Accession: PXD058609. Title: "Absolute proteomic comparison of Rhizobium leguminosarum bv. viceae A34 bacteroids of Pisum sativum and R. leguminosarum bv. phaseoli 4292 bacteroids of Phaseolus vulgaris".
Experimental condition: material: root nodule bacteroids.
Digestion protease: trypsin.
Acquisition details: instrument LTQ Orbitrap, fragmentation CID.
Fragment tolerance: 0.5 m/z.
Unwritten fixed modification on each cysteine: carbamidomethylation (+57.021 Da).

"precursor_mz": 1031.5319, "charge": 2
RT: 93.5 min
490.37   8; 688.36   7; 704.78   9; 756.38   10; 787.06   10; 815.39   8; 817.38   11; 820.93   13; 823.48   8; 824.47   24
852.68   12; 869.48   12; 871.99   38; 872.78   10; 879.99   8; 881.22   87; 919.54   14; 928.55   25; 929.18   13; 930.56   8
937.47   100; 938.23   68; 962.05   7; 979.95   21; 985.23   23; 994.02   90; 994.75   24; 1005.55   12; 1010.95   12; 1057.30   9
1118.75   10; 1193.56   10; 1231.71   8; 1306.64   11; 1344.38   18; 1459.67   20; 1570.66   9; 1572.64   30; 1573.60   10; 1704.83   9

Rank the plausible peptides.
IDGEDLLIM[Oxidation]KEADIMGIIG (secure, 99%)

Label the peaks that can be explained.
490.37 [y5] | 1193.56 [y11] | 1306.64 [y12] | 824.47 [y15^2] | 756.38 [b7] | 869.48 [b8] | 1459.67 [b13] | 1572.64 [b14] | 787.06 [b14^2] | 852.68 [b15^2] | 881.22 [b16^2] | 937.47 [b17^2] | 994.02 [b18^2] | 815.39 [y15-18^2] | 879.99 [y16-18^2] | 871.99 [b16-18^2] | 1573.60 [b14+i]

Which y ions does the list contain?
y5, y11, y12 and y15.

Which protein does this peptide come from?
Co-chaperonin GroES (groES, B5ZRD7, Rhizobium leguminosarum), residues 80 to 98.

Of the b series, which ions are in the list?
b7, b8, b13, b14, b15, b16, b17 and b18.